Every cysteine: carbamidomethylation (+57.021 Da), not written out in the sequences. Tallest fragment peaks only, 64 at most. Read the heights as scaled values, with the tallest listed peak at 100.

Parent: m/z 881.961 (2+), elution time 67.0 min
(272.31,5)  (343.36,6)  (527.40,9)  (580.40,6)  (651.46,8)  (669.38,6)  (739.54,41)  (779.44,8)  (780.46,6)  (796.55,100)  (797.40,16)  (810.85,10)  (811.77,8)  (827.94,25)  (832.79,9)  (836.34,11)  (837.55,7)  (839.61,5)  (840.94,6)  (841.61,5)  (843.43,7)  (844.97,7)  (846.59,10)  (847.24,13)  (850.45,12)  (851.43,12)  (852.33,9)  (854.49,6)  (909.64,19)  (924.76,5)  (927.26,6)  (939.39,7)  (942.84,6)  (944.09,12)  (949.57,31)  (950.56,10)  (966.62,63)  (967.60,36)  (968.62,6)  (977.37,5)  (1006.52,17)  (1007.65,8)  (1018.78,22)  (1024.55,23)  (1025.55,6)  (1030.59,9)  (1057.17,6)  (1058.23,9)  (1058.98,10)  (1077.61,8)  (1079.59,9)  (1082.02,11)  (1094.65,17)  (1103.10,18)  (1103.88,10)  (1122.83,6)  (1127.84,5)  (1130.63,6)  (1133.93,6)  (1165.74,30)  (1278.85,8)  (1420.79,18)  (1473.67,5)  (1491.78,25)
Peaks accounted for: 272.31 [y2]; 343.36 [y3]; 527.40 [y5]; 739.54 [y7]; 796.55 [y8]; 909.64 [y9]; 966.62 [y10]; 1094.65 [y11]; 1165.74 [y12]; 1278.85 [y13]; 669.38 [b6]; 854.49 [b8]; 1024.55 [b10]; 1420.79 [b14]; 1491.78 [b15]; 1077.61 [y11-NH3]; 580.40 [b5-H2O]; 651.46 [b6-H2O]; 1006.52 [b10-H2O]; 1473.67 [b15-H2O]; 779.44 [b7-H2O or y8-NH3]; 949.57 [b9-H2O or y10-NH3]; 1025.55 [b10 isotope]
Interpretation: GTYYIAQGLGPDLAAPR (confidence 99%)
Mods: none
Theoretical neutral mass: 1761.9050 Da
Cleavages seen: 10 of 16
Source protein: Radial spoke head protein 9 homolog (RSPH9, A0A8V0ZAM7)
Protein positions: 55-71
Species: Gallus gallus
Observed mass: 1761.907 Da
Order not shown by the fragments: G1-Y4, P11-D12, L13-A14, P16-R17

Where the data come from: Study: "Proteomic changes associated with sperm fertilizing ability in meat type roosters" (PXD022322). The biological source of the sample is Gallus gallus. Sperm protein content of fertile (fertility above 70%) and subfertile (below 40%) meat-type roosters was compared by label-free GeLC-MS/MS. The aim was to find proteins linked to sperm fertilizing ability. Sample details: material: spermatozoa. The proteins underwent trypsin digestion. Instrument: LTQ Orbitrap Velos. Fragment m/z values are accurate only to about 0.5.